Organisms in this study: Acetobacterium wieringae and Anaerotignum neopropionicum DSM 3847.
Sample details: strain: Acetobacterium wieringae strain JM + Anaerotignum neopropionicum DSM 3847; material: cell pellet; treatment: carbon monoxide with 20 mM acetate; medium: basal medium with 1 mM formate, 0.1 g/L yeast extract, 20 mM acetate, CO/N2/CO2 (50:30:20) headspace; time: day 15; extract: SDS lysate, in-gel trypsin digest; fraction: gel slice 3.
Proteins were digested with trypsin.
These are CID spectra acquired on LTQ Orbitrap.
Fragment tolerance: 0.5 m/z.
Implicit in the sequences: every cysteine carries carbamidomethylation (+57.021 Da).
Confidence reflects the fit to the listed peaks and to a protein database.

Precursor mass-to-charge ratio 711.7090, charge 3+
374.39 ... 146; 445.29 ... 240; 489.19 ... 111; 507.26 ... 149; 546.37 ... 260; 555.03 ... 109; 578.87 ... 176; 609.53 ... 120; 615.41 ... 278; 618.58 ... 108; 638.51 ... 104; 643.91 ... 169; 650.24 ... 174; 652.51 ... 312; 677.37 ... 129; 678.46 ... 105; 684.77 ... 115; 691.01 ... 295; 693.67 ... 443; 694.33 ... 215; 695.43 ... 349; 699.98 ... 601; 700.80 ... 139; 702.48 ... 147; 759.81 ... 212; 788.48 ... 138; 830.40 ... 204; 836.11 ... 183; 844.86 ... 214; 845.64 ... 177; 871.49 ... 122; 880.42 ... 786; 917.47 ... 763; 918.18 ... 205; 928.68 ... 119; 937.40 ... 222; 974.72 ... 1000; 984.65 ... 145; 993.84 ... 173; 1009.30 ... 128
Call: KGQNPELIEM[Oxidation]FNTGLANLK 99%
Formula: C93H153N25O30S
Calculated mass: 2132.0936 Da
Mass error: +5.4 ppm
Intensity explained: 47%
Backbone bonds with an ion: 8 of 18
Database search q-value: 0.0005
From protein: Glutamine-binding periplasmic protein (glnH, A0A1F2PFG8)
Peaks accounted for: 374.39 y3; 445.29 y4; 489.19 y9^2; 507.26 b5-18; 578.87 b10^2; 615.41 y6; 652.51 b11^2; 759.81 b13^2; 788.48 b14^2; 830.40 y8; 836.11 b15-18^2; 871.49 b16-18^2; 880.42 b8 or b16^2; 928.68 b17-18^2; 937.40 b17^2; 974.72 y17^2; 993.84 b18^2 or y18-18^2